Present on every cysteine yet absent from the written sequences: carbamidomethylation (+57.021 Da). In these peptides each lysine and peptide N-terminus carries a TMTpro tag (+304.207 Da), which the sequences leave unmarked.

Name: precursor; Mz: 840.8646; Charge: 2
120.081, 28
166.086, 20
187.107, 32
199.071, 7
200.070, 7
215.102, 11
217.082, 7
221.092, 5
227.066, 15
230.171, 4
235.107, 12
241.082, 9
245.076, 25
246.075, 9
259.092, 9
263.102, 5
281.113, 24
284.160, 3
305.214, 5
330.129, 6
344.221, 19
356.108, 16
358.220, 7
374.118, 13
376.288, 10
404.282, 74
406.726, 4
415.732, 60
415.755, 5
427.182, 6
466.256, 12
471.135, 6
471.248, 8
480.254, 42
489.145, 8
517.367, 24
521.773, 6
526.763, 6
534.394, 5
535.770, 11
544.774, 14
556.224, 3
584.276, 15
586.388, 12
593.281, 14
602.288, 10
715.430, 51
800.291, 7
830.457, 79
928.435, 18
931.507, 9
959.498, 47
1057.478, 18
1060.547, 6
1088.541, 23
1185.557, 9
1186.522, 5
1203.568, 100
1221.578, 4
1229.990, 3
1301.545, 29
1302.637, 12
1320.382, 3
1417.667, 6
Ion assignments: y1 +F = 166.086; y2 +D = 281.113; b1 +V = 404.282; b2 +L = 517.367; b5 +S[Phospho]ED = 928.435; b6 +E = 1057.478; b7 +E = 1186.522; b8 +D = 1301.545; y2-H2O = 263.102; b3-H3PO4 = 586.388; b4-H3PO4 = 715.430; b5-H3PO4 = 830.457; b6-H3PO4 = 959.498; b7-H3PO4 = 1088.541; b8-H3PO4 = 1203.568; b9-H3PO4 = 1302.637; b10-H3PO4 = 1417.667; a1 = 376.288; DV-CO internal = 187.107; DV internal = 215.102; ED-CO internal = 217.082; ED-H2O internal = 227.066; EE-H2O internal = 241.082; ED internal = 245.076; EE internal = 259.092; DVD internal = 330.129; EDE-H2O internal = 356.108; EDE internal = 374.118; DEED internal = 489.145; F immonium = 120.081; intact tag = 305.214
First choice: VLS[Phospho]EDEEDVDF
Assignment confidence: 99%
Modified residues: phosphorylation on S3
Chemical formula: C63[13C]7H107N12[15N]2O31P
Theoretical neutral mass: 1679.7140 Da
Precursor error: +0.4 ppm
Intensity explained: 68%
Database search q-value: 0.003
Source protein: Filamin-B (FLNB, O75369)
Species: Homo sapiens
Stretches of unproven order: S3-D5

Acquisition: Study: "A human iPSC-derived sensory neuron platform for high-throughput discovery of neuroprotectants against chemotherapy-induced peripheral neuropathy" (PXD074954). The sample was sourced from Homo sapiens. Sample details: run type: fraction series; extract: Fe-NTA phosphopeptide enrichment; fraction: 17. Cleaved with trypsin. These are HCD spectra acquired on Orbitrap Ascend.